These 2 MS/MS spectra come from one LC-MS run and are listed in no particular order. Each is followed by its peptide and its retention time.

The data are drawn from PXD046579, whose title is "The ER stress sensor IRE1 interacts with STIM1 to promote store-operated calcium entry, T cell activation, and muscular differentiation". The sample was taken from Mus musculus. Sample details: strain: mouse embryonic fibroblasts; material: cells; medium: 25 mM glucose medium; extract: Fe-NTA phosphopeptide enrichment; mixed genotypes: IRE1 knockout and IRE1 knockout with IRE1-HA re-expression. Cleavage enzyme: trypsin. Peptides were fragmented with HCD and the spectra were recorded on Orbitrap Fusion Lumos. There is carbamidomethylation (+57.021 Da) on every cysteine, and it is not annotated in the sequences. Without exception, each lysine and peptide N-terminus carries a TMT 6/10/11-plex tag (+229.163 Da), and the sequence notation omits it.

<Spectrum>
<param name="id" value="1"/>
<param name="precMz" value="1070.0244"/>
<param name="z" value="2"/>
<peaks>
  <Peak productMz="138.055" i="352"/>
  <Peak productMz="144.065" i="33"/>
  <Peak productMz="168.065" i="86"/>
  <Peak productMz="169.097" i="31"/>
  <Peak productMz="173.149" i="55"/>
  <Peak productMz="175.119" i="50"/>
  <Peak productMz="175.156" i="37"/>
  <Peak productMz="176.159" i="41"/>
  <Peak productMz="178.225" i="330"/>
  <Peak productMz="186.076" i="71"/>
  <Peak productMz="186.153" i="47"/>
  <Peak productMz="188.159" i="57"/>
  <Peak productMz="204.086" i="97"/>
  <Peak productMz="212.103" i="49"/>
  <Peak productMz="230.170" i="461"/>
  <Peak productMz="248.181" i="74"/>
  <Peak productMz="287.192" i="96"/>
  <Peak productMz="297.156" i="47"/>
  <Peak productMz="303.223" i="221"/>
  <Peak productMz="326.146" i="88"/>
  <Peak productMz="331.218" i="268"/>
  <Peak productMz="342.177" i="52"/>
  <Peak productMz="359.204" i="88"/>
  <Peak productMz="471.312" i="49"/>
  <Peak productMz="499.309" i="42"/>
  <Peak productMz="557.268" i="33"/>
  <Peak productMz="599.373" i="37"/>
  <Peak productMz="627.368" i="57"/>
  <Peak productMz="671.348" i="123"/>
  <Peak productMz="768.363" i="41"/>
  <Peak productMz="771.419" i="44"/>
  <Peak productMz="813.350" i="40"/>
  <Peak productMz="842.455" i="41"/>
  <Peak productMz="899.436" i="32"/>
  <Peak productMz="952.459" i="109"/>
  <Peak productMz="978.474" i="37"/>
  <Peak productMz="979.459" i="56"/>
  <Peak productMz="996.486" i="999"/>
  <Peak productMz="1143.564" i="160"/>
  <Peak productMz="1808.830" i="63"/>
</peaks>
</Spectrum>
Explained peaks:
y1: 175.119
y3: 359.204
y6: 671.348
y8: 899.436
y9: 996.486
y17: 1808.830
b1: 331.218
b3: 499.309
b4: 627.368
b6: 771.419
b7: 842.455
b9: 1143.564
y3-NH3: 342.177
y5-NH3: 557.268
y7-NH3: 768.363
y9-H2O: 978.474
y9-NH3: 979.459
a1: 303.223
a3: 471.312
a4: 599.373
int(PA): 169.097
int(PN): 212.103
int(PAQ): 297.156
int(PNN): 326.146
whole tag: 230.170
Top candidate: TPAQSGAWDPNNPNTPSR, probability 0.99
RT: 86.4 min

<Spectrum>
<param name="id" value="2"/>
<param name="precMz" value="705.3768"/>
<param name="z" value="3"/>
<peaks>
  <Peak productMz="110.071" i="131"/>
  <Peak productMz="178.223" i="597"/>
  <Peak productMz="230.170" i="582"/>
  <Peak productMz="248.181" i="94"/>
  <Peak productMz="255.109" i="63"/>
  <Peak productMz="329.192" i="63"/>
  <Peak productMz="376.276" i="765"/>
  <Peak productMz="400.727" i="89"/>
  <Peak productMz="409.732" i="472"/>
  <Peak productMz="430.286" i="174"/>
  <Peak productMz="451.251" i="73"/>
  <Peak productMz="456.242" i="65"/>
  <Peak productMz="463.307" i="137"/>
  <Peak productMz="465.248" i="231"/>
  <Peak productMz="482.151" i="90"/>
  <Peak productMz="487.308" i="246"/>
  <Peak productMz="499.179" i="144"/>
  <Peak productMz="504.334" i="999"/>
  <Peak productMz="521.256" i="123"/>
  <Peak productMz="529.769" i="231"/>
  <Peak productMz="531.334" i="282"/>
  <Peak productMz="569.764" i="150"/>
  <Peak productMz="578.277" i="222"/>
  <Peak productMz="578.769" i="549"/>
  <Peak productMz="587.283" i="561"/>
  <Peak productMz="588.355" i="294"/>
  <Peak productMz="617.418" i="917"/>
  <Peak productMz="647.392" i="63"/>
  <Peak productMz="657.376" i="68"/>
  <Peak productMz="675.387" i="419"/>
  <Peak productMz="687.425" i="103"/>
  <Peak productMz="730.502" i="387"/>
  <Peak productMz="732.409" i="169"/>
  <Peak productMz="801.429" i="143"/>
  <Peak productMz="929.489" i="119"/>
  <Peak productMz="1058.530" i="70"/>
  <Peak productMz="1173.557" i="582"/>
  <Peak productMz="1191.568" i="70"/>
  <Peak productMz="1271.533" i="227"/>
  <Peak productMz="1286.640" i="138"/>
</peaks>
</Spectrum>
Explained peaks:
y1: 376.276
y2: 504.334
y3: 617.418
y4: 730.502
b2: 430.286
b3: 531.334
b4: 588.355
b5: 675.387
b6: 732.409
b10: 1271.533
y2-NH3: 487.308
b5-H2O: 657.376
b7-H3PO4: 801.429
b8-H3PO4: 929.489
b9-H3PO4: 1058.530
b10-H3PO4: 1173.557
b11-H3PO4: 1286.640
a5: 647.392
whole tag: 230.170
Top candidate: SLTGSGS(+79.97)QEDLLLQK, probability 0.99
RT: 174.6 min